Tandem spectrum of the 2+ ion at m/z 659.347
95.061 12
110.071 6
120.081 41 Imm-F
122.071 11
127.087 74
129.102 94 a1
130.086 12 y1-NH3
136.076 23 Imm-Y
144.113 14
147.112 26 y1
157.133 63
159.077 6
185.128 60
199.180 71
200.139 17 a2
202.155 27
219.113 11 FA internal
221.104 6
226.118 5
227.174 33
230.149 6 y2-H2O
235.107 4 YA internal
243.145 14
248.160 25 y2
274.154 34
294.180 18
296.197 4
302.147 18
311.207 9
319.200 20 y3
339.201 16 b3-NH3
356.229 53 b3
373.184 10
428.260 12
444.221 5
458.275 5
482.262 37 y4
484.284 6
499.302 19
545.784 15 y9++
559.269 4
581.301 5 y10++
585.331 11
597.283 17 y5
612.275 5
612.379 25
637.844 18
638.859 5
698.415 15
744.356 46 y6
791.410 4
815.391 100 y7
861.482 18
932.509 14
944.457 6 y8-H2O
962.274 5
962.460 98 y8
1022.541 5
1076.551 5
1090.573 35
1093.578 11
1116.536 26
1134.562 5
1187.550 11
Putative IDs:
- [Carbamyl]-IAKFAFDYATK - 99%
PTMs: carbamylation on the N-terminus; Molecular formula: C63H92N14O17; Intensity explained: 47%; Protein: Isocitrate dehydrogenase [NAD] subunit beta, mitochondrial (IDH3B, O43837); Position in protein: 197-207; Stretches of unproven order: none

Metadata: Sample source (organism): Homo sapiens. Peptides were produced with trypsin as the protease. The data were collected using HCD fragmentation.